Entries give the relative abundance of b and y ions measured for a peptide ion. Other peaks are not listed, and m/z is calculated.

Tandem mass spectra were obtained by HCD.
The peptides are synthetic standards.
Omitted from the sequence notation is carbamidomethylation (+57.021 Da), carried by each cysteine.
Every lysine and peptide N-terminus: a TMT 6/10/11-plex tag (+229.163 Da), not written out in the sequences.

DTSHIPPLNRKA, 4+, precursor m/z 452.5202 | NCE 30
> 335.672; 280 b4++
> 342.220; 130 y7+++
> 345.197; 10 b1
> 392.214; 40 b5++
> 446.245; 10 b2
> 464.301; 110 y6++
> 512.827; 999 y7++
> 533.277; 90 b3
> 569.369; 60 y8++
> 670.336; 110 b4
> 783.420; 10 b5

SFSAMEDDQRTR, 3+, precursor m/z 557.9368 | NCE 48
> 175.119; 569 y1
> 216.638; 50 y3++
> 276.167; 410 y2
> 280.667; 999 y4++
> 317.202; 509 b1
> 338.180; 170 y5++
> 395.694; 30 y6++
> 432.268; 10 y3
> 464.271; 340 b2
> 525.735; 10 y8++
> 551.303; 569 b3
> 560.326; 50 y4
> 604.770; 10 y10++
> 622.340; 290 b4
> 675.353; 10 y5
> 753.380; 40 b5
> 997.450; 10 b7

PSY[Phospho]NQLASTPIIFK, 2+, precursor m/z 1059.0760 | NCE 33
> 376.276; 999 y1
> 414.255; 90 b2
> 523.344; 689 y2
> 636.428; 320 y3
> 657.285; 90 b3
> 771.328; 120 b4
> 846.565; 789 y5
> 899.386; 120 b5
> 947.613; 160 y6
> 1012.470; 340 b6
> 1034.645; 330 y7
> 1083.507; 330 b7
> 1105.682; 280 y8
> 1218.766; 140 y9
> 1271.587; 90 b9
> 1481.724; 120 b11
> 1594.808; 120 b12
> 1741.876; 80 b13

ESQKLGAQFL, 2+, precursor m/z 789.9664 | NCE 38
> 132.102; 60 y1
> 279.170; 90 y2
> 359.213; 350 b1
> 407.229; 10 y3
> 446.245; 130 b2
> 522.826; 260 b5++
> 551.337; 440 b6++
> 574.303; 140 b3
> 586.856; 559 b7++
> 650.885; 999 b8++
> 724.419; 220 b9++
> 931.561; 50 b4
> 1005.629; 40 y7
> 1044.645; 30 b5
> 1101.667; 50 b6
> 1133.688; 20 y8
> 1172.704; 50 b7
> 1220.720; 60 y9
> 1300.763; 20 b8

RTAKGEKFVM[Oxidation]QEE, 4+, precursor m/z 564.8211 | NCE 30
> 148.060; 624 y1
> 277.103; 125 y2
> 367.898; 125 b6+++
> 486.983; 125 b7+++
> 536.006; 250 b8+++
> 569.029; 999 b9+++
> 618.041; 874 b10+++
> 660.727; 749 b11+++
> 703.741; 624 b12+++

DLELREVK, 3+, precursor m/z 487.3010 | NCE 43
> 345.197; 779 b1
> 376.276; 749 y1
> 380.748; 70 y4++
> 428.758; 200 b5++
> 437.290; 739 y5++
> 458.281; 529 b2
> 475.344; 410 y2
> 493.279; 100 b6++
> 501.811; 40 y6++
> 542.814; 40 b7++
> 558.353; 400 y7++
> 587.324; 999 b3
> 604.387; 400 y3
> 700.408; 170 b4
> 985.552; 20 b6

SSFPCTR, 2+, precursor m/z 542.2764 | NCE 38
> 175.119; 589 y1
> 276.167; 90 y2
> 317.202; 170 b1
> 404.234; 270 b2
> 436.197; 20 y3
> 533.250; 310 y4
> 551.303; 999 b3
> 680.318; 100 y5
> 767.350; 160 y6
> 808.386; 190 b5

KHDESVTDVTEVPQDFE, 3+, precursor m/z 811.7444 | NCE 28
> 148.060; 24 y1
> 295.129; 71 y2
> 410.156; 12 y3
> 420.261; 36 b3++
> 528.298; 12 b5++
> 538.214; 24 y4
> 577.832; 59 b6++
> 587.428; 12 b1
> 628.356; 36 b7++
> 635.267; 678 y5
> 685.869; 333 b8++
> 734.336; 24 y6
> 735.404; 274 b9++
> 785.927; 166 b10++
> 839.514; 24 b3
> 850.449; 999 b11++
> 899.983; 701 b12++
> 1070.052; 36 b15++

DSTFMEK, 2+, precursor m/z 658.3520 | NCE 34
> 345.197; 959 b1
> 376.276; 999 y1
> 432.229; 480 b2
> 505.318; 380 y2
> 533.277; 360 b3
> 636.359; 849 y3
> 680.345; 689 b4
> 783.427; 420 y4
> 811.386; 490 b5
> 884.475; 360 y5
> 940.428; 709 b6
> 971.507; 979 y6

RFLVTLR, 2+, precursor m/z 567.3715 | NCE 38
> 175.119; 999 y1
> 288.203; 51 y2
> 301.205; 26 y5++
> 373.250; 51 b4++
> 386.271; 141 b1
> 389.251; 38 y3
> 423.774; 102 b5++
> 488.319; 77 y4
> 533.340; 26 b2
> 601.403; 77 y5
> 646.424; 154 b3
> 745.492; 51 b4
> 748.472; 230 y6
> 846.540; 102 b5